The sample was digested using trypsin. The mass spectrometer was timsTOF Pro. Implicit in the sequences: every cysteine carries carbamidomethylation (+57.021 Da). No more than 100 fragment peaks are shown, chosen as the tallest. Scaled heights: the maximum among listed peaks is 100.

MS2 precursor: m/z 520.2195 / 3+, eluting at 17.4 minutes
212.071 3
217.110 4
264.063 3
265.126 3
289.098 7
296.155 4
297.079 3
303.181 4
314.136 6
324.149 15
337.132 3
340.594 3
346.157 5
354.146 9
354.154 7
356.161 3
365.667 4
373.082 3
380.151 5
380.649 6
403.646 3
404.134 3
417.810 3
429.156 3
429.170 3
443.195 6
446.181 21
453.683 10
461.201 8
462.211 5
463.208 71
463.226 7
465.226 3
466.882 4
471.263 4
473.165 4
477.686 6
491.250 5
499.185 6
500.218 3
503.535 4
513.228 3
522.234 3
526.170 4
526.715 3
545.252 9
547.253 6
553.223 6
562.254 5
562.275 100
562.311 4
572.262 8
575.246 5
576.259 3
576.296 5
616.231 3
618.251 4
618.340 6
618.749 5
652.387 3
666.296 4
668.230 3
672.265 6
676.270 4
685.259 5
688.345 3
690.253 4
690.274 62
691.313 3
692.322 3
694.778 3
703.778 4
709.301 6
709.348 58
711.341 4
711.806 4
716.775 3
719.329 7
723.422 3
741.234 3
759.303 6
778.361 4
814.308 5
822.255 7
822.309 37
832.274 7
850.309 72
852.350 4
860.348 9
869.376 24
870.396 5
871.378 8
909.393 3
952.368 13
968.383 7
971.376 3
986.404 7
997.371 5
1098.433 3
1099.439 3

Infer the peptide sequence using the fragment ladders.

The precursor has m/z 520.2195 and charge 3+, which gives a neutral mass of 1557.637 Da.

Reading from the C-terminal end, the y series starts at water plus a proton (19.018):
y2 303.181: +284.163 = possibly Q + R (order not shown)
y3 463.208: +160.027 = C(+57.02)
y4 562.275: +99.067 = V
y5 709.348: +147.073 = F
y6 869.376: +160.028 = C(+57.02)
y8 1098.433: +229.057 = possibly D + N (order not shown)
The whole peptide (MH+) lies 460.21 above the last y ion, matching a gap (residues unknown)

b ladder as read from the N-terminus, with a proton (1.007) as the base:
b2 324.149: +323.142 = possibly H + W (order not shown)
b3 461.201: +137.052 = H
b4 575.246: +114.045 = N
b5 690.274: +115.028 = D
b6 850.309: +160.035 = C(+57.02)
b7 997.371: +147.062 = F

Result: (323.142 Da)HNDCFVC(284.163 Da), incomplete where a mass is shown.

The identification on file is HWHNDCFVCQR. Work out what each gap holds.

Gap 323.142 -> HW (323.138)
Gap 284.163 -> QR (284.160)
Whole peptide: calculated 1557.635 Da, measured 1557.637.

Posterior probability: 99%
Interpreted peaks:
303.181	y2
463.208	y3
562.275	y4
709.348	y5
869.376	y6
1098.433	y8
618.251	y9++
324.149	b2
461.201	b3
575.246	b4
690.274	b5
850.309	b6
997.371	b7
499.185	b7++
446.181	y3-NH3
545.252	y4-NH3
692.322	y5-NH3
852.350	y6-NH3
443.195	b3-H2O
672.265	b5-H2O
337.132	b5-NH3++
296.155	a2
547.253	a4
822.309	a6
289.098	int CQ
618.749	y9++ M+1
1099.439	y8 M+1